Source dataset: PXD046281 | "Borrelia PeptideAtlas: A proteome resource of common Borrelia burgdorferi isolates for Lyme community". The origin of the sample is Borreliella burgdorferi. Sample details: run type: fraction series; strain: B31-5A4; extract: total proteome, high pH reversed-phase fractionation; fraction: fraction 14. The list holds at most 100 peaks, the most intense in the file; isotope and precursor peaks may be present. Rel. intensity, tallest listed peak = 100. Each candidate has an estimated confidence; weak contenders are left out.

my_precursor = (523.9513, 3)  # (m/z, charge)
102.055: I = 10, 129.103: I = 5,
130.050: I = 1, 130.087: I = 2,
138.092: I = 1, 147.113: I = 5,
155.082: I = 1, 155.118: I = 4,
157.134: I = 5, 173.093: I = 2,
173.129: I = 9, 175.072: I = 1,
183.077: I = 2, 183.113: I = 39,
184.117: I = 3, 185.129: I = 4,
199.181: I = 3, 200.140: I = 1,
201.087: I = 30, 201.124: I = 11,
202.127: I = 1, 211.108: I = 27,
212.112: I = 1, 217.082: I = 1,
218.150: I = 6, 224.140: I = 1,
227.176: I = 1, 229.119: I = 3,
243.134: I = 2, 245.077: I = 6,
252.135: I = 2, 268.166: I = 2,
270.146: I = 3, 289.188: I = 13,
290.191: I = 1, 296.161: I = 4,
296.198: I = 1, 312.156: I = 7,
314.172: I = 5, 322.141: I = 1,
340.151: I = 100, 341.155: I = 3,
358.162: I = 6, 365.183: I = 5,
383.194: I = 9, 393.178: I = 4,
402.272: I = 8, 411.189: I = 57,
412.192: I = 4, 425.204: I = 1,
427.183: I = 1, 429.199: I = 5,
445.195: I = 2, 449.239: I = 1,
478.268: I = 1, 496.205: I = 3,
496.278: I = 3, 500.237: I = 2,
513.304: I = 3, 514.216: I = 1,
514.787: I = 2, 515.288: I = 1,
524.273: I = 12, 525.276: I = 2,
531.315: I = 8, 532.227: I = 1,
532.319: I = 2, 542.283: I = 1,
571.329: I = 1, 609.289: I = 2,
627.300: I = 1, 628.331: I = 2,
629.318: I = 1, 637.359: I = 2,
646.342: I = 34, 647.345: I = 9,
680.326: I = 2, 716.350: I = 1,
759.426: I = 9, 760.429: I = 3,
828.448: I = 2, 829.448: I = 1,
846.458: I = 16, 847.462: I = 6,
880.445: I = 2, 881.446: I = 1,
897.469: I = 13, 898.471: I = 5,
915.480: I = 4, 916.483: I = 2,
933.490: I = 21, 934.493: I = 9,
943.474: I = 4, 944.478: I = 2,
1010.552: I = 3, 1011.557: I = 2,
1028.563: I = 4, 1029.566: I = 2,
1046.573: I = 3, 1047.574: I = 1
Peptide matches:
1) [-18.0106]-EVEALLSSIDEIAAK 99%
Chemical formula: C69H116N16O25; Monoisotopic mass: 1568.8298 Da; Backbone bonds with an ion: 13 of 14; Neutral mass: 1568.832 Da; Order taken from the database: E1-V2
Fragment annotation: 340.151 is b3; 411.189 is b4; 183.113 is a2; 646.342 is y6; 201.087 is EA internal; 211.108 is b2; 933.490 is y9; 846.458 is y8; 289.188 is y3; 201.124 is y2-NH3; 102.055 is E immonium; 647.345 is y6 13C; 759.426 is y7; 383.194 is a4; 934.493 is y9 13C; 402.272 is y4; 531.315 is y5; 312.156 is a3; 847.462 is y8 13C; 218.150 is y2; 358.162 is IDE internal; 245.077 is DE internal; 429.199 is DEIA internal; 129.103 is y1-H2O; 157.134 is AL-CO internal; 147.113 is y1; 314.172 is EAL internal; 393.178 is b4-H2O; 185.129 is AL internal; 1028.563 is y10-H2O; 412.192 is b4 13C; 296.161 is EAL-H2O internal; 915.480 is y9-H2O; 199.181 is LL-CO internal; 760.429 is y7 13C; 1046.573 is y10; 513.304 is y5-H2O; 341.155 is b3 13C; 184.117 is a2 13C; 229.119 is VE internal; 828.448 is y8-H2O; 173.093 is EA-CO internal; 130.087 is y1-NH3; 1029.566 is y10-H2O 13C; 243.134 is EI internal; 532.319 is y5 13C; 628.331 is y6-H2O; 916.483 is y9-H2O 13C; 514.787 is y10-H2O^2+; 445.195 is SIDE internal; 183.077 is EA-H2O internal; 637.359 is b6; 200.140 is y2-H2O; 829.448 is y8-H2O 13C; 217.082 is DE-CO internal; 290.191 is y3 13C; 1047.574 is y10 13C; 227.176 is LL internal; 571.329 is y11-H2O^2+; 202.127 is y2-NH3 13C; 322.141 is b3-H2O; 629.318 is y6-NH3; 515.288 is y10-H2O^2+ 13C; 175.072 is SS internal; 212.112 is b2 13C